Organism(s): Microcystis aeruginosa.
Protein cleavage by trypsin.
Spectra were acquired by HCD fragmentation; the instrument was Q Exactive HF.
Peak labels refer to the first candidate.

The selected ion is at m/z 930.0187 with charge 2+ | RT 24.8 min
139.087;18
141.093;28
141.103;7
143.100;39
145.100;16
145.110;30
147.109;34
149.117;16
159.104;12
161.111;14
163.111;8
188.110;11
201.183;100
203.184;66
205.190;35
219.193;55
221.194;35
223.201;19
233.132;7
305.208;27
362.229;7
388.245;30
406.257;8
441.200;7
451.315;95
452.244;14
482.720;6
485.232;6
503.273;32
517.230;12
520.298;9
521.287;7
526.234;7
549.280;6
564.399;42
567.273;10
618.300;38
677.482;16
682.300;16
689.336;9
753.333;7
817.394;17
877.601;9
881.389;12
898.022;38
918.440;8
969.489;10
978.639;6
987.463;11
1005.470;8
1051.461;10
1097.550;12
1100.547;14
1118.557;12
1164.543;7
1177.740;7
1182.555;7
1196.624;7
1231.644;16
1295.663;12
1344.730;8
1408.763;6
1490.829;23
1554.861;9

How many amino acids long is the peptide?
The peptide is 11 residues long.

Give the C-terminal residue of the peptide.
Lysine (K)

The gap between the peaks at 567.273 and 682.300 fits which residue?
The residue matching the gap of 115.027 is aspartate (D), residue mass 115.027.

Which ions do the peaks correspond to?
y1 at 451.32 | y2 at 564.40 | y3 at 677.48 | y5 at 877.60 | y6 at 978.64 | y8 at 1177.74 | b1 at 452.24 | b2 at 567.27 | b3 at 682.30 | b4 at 753.33 | b5 at 881.39 | b8 at 1182.56 | b2-CH4SO at 503.27 | b3-CH4SO at 618.30 | b4-CH4SO at 689.34 | b5-CH4SO at 817.39 | b6-CH4SO at 918.44 | b7-CH4SO at 1005.47 | b7-H2O at 1051.46 | b8-CH4SO at 1118.56 | b8-H2O at 1164.54 | b9-CH4SO at 1231.64 | b10-CH4SO at 1344.73 | precursor-CH4SO 2+ at 898.02 | intact tag at 305.21

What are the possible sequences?
1. (itraq8)-M(ox)DDAQTSLLLK(itraq8) (confidence 99%)

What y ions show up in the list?
y1, y2, y3, y5, y6 and y8.